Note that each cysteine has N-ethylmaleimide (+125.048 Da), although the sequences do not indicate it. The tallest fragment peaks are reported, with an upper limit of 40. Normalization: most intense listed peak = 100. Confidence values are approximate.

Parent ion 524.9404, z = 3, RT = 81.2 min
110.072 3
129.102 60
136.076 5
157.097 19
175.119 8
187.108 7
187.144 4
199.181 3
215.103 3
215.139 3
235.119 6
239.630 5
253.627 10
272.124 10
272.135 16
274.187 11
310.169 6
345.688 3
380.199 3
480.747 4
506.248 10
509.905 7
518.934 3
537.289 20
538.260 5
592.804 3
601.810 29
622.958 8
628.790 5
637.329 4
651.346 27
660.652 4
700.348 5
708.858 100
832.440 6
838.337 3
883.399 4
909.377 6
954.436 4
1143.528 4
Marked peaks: 175.119 = y1 | 274.187 = y2 | 480.747 = y8++ | 537.289 = y9++ | 601.810 = y10++ | 651.346 = y11++ | 708.858 = y12++ | 157.097 = b2 | 272.124 = b3 | 592.804 = y10-H2O++ | 700.348 = y12-NH3++ | 129.102 = a2 | 518.934 = prec-H2O+++ | 187.108 = int(VD-CO) | 215.103 = int(VD)
Sequence: GVDVELRSEQGEVR
Confidence in the match: highly likely
Lower-ranked matches: none found
Intensity explained: 69%; Bonds covered: 7 of 13; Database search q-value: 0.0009; Neutral mass: 1571.799 Da

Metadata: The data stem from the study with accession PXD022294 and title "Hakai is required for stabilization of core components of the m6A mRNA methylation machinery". Sample source (organism): Drosophila melanogaster. The study asks how the E3 ubiquitin ligase Hakai contributes to the m6A mRNA methyltransferase complex in Drosophila S2R+ cells. Proteome analyses compared Hakai-depleted cells with lacZ dsRNA control cells using SILAC forward and reverse label swaps, and label-free proteomes were acquired for control knockdowns. Recorded for this sample: strain: S2R+; material: cells; genotype: control knockdown (lacZ dsRNA). Cleavage enzyme: trypsin. Fragmentation by HCD; spectra measured on Q Exactive Plus.